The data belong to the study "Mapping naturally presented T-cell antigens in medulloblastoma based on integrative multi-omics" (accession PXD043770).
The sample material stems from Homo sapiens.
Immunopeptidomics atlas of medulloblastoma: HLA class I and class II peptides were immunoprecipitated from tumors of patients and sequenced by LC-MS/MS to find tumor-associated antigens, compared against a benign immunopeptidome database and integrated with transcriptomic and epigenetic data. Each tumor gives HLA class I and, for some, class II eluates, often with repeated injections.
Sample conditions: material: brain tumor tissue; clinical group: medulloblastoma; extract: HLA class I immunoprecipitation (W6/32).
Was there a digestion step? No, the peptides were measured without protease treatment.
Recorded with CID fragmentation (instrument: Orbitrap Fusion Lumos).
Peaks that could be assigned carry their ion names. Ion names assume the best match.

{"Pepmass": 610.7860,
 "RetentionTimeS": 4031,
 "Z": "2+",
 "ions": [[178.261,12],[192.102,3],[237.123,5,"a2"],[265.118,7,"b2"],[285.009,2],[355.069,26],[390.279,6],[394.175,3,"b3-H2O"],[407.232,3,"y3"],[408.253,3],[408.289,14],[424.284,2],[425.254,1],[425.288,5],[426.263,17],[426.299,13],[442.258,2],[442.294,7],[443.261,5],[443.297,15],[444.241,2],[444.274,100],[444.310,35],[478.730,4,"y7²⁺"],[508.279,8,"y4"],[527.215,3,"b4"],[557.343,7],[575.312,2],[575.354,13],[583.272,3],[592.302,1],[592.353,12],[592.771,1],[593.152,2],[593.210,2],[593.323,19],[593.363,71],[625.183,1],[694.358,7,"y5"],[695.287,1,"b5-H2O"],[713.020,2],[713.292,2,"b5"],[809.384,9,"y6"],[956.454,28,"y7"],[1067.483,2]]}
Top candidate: YTFDWTM[+15.9949]LK (confidence 99%)
Chemical formula: C58H81N11O16S; Error: -0.7 ppm; Bond coverage: 5 of 8; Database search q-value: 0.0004; Order taken from the database: Y1-T2, M7-K9